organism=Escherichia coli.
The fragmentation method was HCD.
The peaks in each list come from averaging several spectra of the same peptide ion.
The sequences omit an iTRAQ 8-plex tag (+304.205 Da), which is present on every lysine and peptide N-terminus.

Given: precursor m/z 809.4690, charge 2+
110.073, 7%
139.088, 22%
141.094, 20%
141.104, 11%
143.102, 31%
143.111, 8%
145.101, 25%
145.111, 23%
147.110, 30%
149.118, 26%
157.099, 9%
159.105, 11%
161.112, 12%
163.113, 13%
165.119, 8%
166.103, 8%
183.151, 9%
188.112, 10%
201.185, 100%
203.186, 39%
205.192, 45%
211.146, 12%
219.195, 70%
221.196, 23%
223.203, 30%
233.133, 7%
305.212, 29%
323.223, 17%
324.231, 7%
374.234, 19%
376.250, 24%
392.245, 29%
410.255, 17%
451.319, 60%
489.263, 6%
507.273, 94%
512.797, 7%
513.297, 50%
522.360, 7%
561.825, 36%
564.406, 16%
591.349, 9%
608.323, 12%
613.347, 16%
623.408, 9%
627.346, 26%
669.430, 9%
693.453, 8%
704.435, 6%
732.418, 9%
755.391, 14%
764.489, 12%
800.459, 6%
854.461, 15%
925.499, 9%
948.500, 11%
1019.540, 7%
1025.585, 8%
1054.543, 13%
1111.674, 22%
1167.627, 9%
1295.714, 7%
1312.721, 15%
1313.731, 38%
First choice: SN(+0.98)TFVAELK
Posterior probability: 0.99
Alternative assignments: none found
Intensity explained: 28%
From protein: Malate dehydrogenase (mdh, P61889)
Organism: Escherichia coli
Labelled peaks:
451.32  y1
564.41  y2
693.45  y3
764.49  y4
1111.67  y7
392.25  b1
507.27  b2
608.32  b3
755.39  b4
854.46  b5
925.50  b6
1054.54  b7
1167.63  b8
374.23  y4-NH3^2+
489.26  b2-H2O
305.21  intact tag